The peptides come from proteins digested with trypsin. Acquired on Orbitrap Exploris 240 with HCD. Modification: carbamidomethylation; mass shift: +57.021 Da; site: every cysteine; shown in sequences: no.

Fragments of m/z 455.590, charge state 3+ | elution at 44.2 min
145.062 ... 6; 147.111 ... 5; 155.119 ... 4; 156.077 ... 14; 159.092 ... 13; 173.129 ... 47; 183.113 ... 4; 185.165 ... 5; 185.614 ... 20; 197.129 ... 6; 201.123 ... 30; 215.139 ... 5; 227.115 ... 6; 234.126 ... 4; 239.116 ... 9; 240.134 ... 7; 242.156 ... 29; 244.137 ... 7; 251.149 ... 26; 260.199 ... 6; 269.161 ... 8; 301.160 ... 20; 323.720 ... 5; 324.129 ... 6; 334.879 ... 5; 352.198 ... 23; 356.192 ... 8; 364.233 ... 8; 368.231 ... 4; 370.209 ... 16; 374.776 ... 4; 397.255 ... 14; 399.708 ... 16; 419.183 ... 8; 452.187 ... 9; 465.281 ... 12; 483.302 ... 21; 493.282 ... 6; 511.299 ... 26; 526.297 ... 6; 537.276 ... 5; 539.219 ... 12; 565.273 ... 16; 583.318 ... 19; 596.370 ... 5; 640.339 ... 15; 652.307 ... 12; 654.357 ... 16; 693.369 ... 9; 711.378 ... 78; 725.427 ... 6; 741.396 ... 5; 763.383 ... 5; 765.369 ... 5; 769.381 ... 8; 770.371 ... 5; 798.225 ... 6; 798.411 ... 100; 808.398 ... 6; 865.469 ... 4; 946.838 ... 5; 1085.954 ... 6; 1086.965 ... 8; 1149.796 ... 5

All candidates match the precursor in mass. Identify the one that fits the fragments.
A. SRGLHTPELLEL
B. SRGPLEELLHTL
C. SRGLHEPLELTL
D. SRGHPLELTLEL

B
b and y ions matched: 2 for A, 9 for B, 2 for C and 2 for D.

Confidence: confident, 99%
Annotation: 215.139 y2-H2O+ | 227.115 b2-NH3+ | 244.137 b2+ | 301.160 b3+ | 352.198 y3-H2O+ | 364.233 LLH internal | 370.209 y3+ | 465.281 y4-H2O+ | 483.302 y4+ | 493.282 b5-H2O+ | 511.299 b5+ | 596.370 y5+ | 640.339 b6+ | 725.427 y6+ | 769.381 b7+